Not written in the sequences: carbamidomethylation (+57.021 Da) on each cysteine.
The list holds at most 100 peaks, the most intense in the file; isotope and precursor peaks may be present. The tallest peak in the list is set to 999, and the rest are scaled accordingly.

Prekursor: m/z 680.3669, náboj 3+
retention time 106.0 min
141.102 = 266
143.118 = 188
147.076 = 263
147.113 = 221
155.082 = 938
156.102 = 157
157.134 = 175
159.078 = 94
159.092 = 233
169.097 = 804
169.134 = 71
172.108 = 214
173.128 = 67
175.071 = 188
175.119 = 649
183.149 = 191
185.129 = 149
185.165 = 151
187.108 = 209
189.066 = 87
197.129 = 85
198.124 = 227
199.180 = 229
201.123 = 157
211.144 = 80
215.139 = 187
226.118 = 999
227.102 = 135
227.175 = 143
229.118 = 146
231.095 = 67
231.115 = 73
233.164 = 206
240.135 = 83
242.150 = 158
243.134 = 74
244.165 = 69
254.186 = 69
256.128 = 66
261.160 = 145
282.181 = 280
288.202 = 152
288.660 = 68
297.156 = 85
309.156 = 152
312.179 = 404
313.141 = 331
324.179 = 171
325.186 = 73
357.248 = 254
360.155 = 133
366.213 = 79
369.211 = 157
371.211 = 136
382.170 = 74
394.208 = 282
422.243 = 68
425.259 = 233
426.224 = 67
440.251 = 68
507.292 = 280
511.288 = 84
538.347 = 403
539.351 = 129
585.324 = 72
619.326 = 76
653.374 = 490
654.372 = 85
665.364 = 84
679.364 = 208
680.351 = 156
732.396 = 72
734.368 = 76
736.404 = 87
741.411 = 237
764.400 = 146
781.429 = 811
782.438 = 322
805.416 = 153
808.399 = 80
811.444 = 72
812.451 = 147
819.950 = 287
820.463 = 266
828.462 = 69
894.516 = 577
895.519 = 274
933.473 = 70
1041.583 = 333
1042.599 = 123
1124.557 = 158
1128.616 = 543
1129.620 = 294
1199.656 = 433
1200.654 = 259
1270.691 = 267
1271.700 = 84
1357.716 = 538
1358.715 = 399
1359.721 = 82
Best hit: unknown

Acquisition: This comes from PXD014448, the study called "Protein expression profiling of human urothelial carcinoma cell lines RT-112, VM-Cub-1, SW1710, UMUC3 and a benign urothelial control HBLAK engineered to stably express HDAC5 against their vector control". The sample under study is from Homo sapiens. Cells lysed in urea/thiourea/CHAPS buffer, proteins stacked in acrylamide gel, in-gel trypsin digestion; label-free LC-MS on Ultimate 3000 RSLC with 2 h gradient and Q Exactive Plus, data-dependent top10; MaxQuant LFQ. Conditions of this sample: strain: UM-UC-3; material: cultured cells; genotype: empty vector control; health: urothelial carcinoma; medium: DMEM GlutaMAX with 10% fetal calf serum. Enzyme used for proteolysis: trypsin. The peptide ions were fragmented by HCD.